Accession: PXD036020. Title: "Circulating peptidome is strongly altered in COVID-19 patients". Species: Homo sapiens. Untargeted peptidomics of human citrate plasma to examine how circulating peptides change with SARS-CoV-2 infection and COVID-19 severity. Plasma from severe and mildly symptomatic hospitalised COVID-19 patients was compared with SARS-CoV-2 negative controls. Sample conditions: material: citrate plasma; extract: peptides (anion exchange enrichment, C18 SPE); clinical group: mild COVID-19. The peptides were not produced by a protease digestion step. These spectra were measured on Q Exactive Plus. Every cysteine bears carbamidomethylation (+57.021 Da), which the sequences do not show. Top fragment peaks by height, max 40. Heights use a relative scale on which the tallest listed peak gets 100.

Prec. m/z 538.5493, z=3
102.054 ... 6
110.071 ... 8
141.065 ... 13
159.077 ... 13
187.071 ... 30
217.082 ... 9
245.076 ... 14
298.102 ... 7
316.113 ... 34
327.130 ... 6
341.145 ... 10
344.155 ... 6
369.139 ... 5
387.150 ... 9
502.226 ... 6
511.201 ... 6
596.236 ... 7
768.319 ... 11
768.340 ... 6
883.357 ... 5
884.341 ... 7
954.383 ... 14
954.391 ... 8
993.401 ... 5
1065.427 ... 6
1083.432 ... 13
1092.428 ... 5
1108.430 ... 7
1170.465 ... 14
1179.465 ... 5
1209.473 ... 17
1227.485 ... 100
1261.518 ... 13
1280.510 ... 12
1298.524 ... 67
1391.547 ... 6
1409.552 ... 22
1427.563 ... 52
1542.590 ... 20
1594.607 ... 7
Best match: ADEAGSEADHEGTHST
Estimated confidence: very high
Molecular formula: C62H92N20O31 | Mass error: +1.4 ppm | Cleavages seen: 11 of 15 | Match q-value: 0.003 | Source protein: Fibrinogen alpha chain (FGA, P02671) | Taxon: Homo sapiens | Precursor neutral mass: 1612.626 Da | Order taken from the database: H10-E11, G12-T13, H14-T16
Peak annotations: 344.16 [y3]; 502.23 [y5]; 768.32 [y7]; 883.36 [y8]; 954.39 [y9]; 1083.43 [y10]; 1170.47 [y11]; 1227.49 [y12]; 1298.52 [y13]; 1427.56 [y14]; 1542.59 [y15]; 187.07 [b2]; 316.11 [b3]; 387.15 [b4]; 102.05 [y1-H2O]; 1065.43 [y10-H2O]; 1209.47 [y12-H2O]; 1280.51 [y13-H2O]; 1409.55 [y14-H2O]; 298.10 [b3-H2O]; 369.14 [b4-H2O]; 159.08 [a2]; 217.08 [SE internal]; 245.08 [DE internal]; 110.07 [immonium H]